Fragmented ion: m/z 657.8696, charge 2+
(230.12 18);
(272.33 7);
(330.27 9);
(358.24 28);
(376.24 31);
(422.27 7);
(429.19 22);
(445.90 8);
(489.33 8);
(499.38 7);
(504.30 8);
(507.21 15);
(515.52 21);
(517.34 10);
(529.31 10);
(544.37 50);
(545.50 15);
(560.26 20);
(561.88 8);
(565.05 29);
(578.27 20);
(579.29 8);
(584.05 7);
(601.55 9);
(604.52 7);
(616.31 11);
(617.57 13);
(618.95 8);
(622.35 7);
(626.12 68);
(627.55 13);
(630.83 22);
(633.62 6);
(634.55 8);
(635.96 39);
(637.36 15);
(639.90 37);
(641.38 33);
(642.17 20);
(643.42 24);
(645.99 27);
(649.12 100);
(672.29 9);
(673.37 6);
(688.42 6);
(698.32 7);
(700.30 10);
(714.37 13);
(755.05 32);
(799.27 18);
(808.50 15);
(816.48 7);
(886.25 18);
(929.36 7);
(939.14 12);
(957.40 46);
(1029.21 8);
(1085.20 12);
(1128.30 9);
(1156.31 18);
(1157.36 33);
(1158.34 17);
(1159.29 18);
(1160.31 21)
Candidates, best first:
1. [TMT6plex]-QAMTFMK[TMT6plex] - probable, 90%
Mods: a TMT 6/10/11-plex tag on the N-terminus and a TMT 6/10/11-plex tag on K7 | Molecular formula: C53[13C]8H101N11[15N]2O14S2 | Theoretical neutral mass: 1313.7241 Da | Precursor mass error: +0.4 ppm | Intensity explained: 25% | Backbone bonds with an ion: 5 of 6 | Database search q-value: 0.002 | Stretches of unproven order: T4-F5
Identified fragments: 330.27 [a1+], 358.24 [b1+ or y1-H2O+], 376.24 [y1+], 429.19 [b2+], 489.33 [y2-H2O+], 507.21 [y2+], 560.26 [b3+], 637.36 [y3-NH3+], 649.12 [prec-H2O++], 957.40 [y6+]

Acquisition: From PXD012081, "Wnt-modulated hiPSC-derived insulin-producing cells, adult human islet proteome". The material is from Homo sapiens. Conditions of this sample: run type: fraction series; material: hiPSC-derived pancreatic endocrine cells and adult pancreatic islets (mixed in TMT pool); extract: basic pH reversed-phase peptide fraction. Peptides were produced with trypsin as the protease. Data were collected with CID fragmentation on Orbitrap Fusion. Fragments were measured at unit resolution, so match them within 0.5 m/z.